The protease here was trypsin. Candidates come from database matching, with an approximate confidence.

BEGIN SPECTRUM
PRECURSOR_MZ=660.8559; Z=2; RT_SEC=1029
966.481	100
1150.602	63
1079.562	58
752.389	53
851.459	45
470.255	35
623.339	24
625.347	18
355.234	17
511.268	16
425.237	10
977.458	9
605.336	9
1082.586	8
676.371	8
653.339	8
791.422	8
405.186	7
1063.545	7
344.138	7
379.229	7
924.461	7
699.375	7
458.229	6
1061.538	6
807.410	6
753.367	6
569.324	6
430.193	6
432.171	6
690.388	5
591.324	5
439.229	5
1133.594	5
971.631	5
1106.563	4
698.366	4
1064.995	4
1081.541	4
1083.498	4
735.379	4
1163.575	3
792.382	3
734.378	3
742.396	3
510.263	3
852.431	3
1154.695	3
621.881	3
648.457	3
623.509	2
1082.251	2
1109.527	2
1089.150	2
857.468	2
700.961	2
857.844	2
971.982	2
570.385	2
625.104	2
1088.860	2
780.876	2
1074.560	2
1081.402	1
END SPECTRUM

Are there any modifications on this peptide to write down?
Yes; carbamidomethylation on the N-terminus.

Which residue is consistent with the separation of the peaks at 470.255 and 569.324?
gap=99.069; residue=valine (V); residue mass=99.068

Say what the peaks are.
439.229 y3 +TYR, 510.263 y4 +A, 623.339 y5 +I, 752.389 y6 +E, 851.459 y7 +V, 966.481 y8 +D, 1079.562 y9 +L, 1150.602 y10 +A, 355.234 b3 +[+57.0215]-LAL, 470.255 b4 +D, 569.324 b5 +V, 698.366 b6 +E, 605.336 y5-H2O, 734.378 y6-H2O, 1061.538 y9-H2O

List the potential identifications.
[+57.0215]-LALDVEIATYR (90%)

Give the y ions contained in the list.
y3, y4, y5, y6, y7, y8, y9 and y10.

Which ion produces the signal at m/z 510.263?
You are looking at y4 at m/z 510.263, which corresponds to the last 4 residues (ATYR), charge 1+.

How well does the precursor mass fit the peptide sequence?
m/z calculated: 660.8615. Resulting error: -8.5 ppm.